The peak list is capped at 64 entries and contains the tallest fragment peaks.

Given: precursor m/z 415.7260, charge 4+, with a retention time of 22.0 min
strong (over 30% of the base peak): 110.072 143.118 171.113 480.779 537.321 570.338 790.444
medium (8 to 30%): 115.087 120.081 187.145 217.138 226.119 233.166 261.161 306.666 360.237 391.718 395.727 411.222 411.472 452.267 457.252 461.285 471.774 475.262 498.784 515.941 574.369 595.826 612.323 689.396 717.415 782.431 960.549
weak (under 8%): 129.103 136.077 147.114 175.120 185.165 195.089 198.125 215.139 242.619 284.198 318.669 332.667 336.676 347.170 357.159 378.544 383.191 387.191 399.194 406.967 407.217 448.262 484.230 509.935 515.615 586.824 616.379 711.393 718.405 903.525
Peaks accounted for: 147.114 [y1], 360.237 [y3], 475.262 [y4], 612.323 [y5], 306.666 [y5++], 711.393 [y6], 782.431 [y7], 391.718 [y7++], 448.262 [y8++], 498.784 [y9++], 378.544 [y10+++], 595.826 [y11++], 226.119 [b2], 357.159 [b3], 332.667 [b6++], 383.191 [b7++], 129.103 [y1-H2O], 457.252 [y4-H2O], 586.824 [y11-H2O++], 198.125 [a2], 411.222 [precursor-H2O++++], 411.472 [precursor-NH3++++], 284.198 [LAV internal], 110.072 [imm(H)]
Possible peptides:
#1 PQMIGHTLAVHDGRK (confidence 50%)
#2 PQMIGHTIAVHDGRK (confidence 50%)
Mass alone cannot separate the I and L versions.

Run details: Species sampled: Desulfofundulus sp. TPOSR. Sample details: strain: TPOSR (DSM 110707); genome: GCF_011393055.1; material: cells; treatment: lactate (20 mM) as electron donor; time: mid-exponential phase. Enzyme: trypsin. Measured on Orbitrap Exploris 480 (HCD).